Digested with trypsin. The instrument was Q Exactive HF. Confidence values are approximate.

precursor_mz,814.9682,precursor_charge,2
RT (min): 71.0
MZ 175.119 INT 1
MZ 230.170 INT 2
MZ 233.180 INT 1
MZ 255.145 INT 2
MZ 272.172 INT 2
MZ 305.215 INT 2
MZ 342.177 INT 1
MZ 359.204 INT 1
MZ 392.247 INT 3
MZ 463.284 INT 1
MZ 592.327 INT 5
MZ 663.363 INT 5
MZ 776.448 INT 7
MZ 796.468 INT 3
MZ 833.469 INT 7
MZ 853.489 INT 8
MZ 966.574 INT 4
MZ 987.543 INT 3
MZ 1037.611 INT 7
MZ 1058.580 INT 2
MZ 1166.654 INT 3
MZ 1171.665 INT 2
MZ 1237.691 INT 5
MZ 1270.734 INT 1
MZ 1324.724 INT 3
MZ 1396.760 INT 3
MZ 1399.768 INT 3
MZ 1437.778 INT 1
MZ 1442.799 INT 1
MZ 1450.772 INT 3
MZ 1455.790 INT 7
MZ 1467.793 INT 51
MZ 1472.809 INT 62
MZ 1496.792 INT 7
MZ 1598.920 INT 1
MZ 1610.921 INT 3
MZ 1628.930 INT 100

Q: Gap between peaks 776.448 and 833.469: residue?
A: A gap of 57.021 fits glycine (G), residue mass 57.021.

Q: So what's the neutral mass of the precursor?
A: A neutral mass of 1627.922 Da follows from (m/z − 1.00728) × 2.

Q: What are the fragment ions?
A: 1628.930 (precursor), 853.489 (y9), 1037.611 (y11), 833.469 (b6), 776.448 (b5), 663.363 (b4), 1237.691 (y13), 592.327 (b3), 966.574 (y10), 392.247 (b1), 796.468 (y8), 1166.654 (y12), 987.543 (b8), 1058.580 (b9), 255.145 (y2-NH3), 272.172 (y2), 1171.665 (b10), 305.215 (intact tag), 1270.734 (b11), 463.284 (b2), 175.119 (y1), 359.204 (y3), 342.177 (y3-NH3)

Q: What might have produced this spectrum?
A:
1. (tmtpro)-SAEALGPGALVSPR (99%)

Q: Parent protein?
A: Rho GTPase activating protein 23 (Arhgap23, F1M2D4), residues 390 to 403.

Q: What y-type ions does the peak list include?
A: y1, y2, y3, y8, y9, y10, y11, y12 and y13.